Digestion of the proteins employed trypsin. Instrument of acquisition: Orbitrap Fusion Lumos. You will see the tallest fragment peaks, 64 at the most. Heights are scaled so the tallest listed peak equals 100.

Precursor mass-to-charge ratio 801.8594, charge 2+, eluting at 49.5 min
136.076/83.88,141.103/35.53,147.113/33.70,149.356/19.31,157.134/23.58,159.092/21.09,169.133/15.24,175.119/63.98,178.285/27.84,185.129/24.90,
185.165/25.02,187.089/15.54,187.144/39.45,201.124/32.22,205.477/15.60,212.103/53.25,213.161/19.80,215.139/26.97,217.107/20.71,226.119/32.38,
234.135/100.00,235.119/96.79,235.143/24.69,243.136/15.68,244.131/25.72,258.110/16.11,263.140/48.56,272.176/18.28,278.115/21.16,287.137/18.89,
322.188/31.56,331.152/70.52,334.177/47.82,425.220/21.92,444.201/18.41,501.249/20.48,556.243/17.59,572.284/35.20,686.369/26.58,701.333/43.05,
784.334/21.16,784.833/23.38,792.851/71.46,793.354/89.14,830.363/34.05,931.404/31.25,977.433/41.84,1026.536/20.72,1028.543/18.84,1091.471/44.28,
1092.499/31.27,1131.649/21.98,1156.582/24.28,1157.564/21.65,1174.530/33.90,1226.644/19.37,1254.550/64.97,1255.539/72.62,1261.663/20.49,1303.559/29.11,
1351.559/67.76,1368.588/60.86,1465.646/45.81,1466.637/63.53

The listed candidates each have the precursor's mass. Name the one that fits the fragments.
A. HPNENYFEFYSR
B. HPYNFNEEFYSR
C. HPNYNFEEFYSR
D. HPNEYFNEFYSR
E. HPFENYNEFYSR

Candidate C. Matching b and y ions: 8 for A, 9 for B, 11 for C, 8 for D and 7 for E.

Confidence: secure
Fragment assignments:
136.076 imm Y
175.119 y1
212.103 internal PN
217.107 b2-18
235.119 b2
278.115 internal NY
331.152 b3-18
425.220 y3
572.284 y4
701.333 y5
792.851 parent-18(2+)
793.354 parent-17(2+)
830.363 y6
977.433 y7
1091.471 y8
1254.550 y9
1351.559 y10-17
1368.588 y10
1465.646 y11
1466.637 y11 isotope